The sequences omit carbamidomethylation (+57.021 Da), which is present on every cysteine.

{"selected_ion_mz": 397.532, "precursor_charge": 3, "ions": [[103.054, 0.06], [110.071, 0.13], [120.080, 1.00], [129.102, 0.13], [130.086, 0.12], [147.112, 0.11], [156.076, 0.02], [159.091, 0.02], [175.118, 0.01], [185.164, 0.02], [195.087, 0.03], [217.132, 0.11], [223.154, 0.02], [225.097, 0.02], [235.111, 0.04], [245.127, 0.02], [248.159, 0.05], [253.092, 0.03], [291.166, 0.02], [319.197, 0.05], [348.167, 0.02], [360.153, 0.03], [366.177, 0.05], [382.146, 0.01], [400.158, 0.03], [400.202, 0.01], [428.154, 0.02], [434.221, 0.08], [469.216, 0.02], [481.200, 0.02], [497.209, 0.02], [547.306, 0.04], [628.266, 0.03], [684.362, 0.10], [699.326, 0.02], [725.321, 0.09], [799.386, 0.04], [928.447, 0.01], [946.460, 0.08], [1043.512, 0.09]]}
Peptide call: FPFDHLDATK
Est. probability: 99%
Formula: C56H79N13O16
Calculated monoisotopic mass: 1189.5768 Da
Bond coverage: 9 of 9
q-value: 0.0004
Observed mass: 1189.574 Da
What each peak is:
147.11	y1+
248.16	y2+
319.20	y3+
434.22	y4+
547.31	y5+
684.36	y6+
799.39	y7+
400.20	y7++
946.46	y8+
1043.51	y9+
245.13	b2+
129.10	y1-H2O+
130.09	y1-NH3+
928.45	y8-H2O+
217.13	a2+
225.10	int DH-CO
253.09	int DH
360.15	int PFD
366.18	int DHL
400.16	int FDH
481.20	int DHLD
497.21	int PFDH
725.32	int PFDHLD
110.07	imm H
120.08	imm F

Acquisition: For digestion, trypsin was used. Mass spectrometer used: Q Exactive. Fragment peaks have been charge-reduced to 1+ wherever their charge could be determined.